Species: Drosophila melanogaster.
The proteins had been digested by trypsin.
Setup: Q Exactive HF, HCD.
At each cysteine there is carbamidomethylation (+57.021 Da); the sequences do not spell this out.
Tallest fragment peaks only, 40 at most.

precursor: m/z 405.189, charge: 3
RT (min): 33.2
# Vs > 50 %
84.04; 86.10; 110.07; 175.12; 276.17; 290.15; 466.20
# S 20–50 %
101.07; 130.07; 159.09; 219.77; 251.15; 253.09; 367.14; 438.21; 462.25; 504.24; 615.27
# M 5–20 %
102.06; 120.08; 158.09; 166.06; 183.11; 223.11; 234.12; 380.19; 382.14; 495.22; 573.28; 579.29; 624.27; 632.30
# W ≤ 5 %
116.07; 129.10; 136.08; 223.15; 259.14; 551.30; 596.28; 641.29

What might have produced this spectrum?
LHEDEQWTR
Chance of being right: 90%
Not ruled out: none found

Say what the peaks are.
175.12 y1
276.17 y2
462.25 y3
251.15 b2
380.19 b3
495.22 b4
624.27 b5
158.09 y1-17
259.14 y2-17
223.11 y3-17(2+)
573.28 y4-17
223.15 a2
382.14 internal-HED
84.04 imm E-18
86.10 imm L/I
101.07 imm Q
102.06 imm E
110.07 imm H
159.09 imm W

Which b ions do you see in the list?
b2, b3, b4 and b5.